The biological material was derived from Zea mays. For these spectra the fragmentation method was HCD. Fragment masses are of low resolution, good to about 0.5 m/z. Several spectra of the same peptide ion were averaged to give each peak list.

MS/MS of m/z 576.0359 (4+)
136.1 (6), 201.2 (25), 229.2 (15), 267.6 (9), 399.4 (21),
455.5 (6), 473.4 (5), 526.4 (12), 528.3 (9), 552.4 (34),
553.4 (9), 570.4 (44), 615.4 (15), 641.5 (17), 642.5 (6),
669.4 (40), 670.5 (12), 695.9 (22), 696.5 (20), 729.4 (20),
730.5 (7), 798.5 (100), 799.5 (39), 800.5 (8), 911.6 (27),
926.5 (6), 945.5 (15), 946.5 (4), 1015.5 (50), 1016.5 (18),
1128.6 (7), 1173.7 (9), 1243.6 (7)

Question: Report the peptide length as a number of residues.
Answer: Its length is 20 residues.

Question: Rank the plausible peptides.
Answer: RNPTTVELFDIAQSNSEHSR - 99%

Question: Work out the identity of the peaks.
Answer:
  136.1 b2 2+
  399.4 y3
  528.3 y4
  552.4 b5-H2O
  570.4 b5
  615.4 y5
  641.5 a6
  669.4 b6
  670.5 b6 M+1
  695.9 y12 2+
  729.4 y6
  730.5 y6 M+1
  798.5 b7
  799.5 b7 M+1
  911.6 b8
  926.5 y8-H2O
  1015.5 y9
  1016.5 y9 M+1
  1128.6 y10
  1173.7 b10
  1243.6 y11

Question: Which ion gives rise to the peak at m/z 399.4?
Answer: m/z 399.4 is assigned as y3, that is, the last 3 residues (HSR), charge 1+.

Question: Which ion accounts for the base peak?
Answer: The ion observed at m/z 798.5 is b7. It represents the first 7 residues (RNPTTVE), charge 1+.

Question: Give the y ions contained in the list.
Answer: y3, y4, y5, y6, y9, y10, y11 and y12.

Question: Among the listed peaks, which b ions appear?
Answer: b2, b5, b6, b7, b8 and b10.